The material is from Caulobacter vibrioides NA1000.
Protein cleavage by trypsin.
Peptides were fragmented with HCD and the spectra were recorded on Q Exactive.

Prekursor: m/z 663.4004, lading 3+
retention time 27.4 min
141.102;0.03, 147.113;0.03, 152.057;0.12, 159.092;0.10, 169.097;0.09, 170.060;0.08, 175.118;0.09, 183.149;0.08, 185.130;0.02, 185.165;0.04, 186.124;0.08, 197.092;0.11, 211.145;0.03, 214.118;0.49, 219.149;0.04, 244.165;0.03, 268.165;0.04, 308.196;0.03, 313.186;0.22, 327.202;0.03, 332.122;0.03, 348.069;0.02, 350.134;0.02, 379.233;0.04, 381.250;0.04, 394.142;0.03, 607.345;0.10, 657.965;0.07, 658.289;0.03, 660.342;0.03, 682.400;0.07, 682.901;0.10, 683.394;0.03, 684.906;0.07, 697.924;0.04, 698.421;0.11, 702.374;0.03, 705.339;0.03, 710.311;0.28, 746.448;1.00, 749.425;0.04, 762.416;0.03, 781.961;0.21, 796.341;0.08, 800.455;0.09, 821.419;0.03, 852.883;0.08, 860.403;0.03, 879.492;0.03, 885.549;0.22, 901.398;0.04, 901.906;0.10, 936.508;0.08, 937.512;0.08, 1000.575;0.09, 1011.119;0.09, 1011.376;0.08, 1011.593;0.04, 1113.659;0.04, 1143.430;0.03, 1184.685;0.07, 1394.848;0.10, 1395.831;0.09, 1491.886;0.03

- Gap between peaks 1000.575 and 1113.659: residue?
  It works out to 113.084, which fits leucine or isoleucine (L/I) (residue mass 113.084).

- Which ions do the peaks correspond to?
  746.448 -> y14++, 214.118 -> b2, 885.549 -> y8, 313.186 -> b3, 781.961 -> y15++, 197.092 -> b2-NH3, 1394.848 -> y13, 607.345 -> int. PPLALD, 169.097 -> int. AP, 1000.575 -> y9, 183.149 -> int. PL-CO, 186.124 -> a2, 1184.685 -> y11, 381.250 -> int. VIAP, 697.924 -> y13++, 1113.659 -> y10, 379.233 -> int. IAPP, 211.145 -> int. PL, 141.102 -> int. AP-CO, 147.113 -> y1, 1491.886 -> y14, 308.196 -> int. PPL, 327.202 -> int. NVI, 185.130 -> int. IA

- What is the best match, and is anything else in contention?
  VNVIAPPLALDGPTLTIRK
Estimated probability: 0.99

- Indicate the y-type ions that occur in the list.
  y1, y8, y9, y10, y11, y13, y14 and y15.

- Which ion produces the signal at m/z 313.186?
  m/z 313.186 is assigned as b3, that is, the first 3 residues (VNV), charge 1+.

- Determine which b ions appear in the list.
  b2 and b3.

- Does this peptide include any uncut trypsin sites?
  1, located after R18.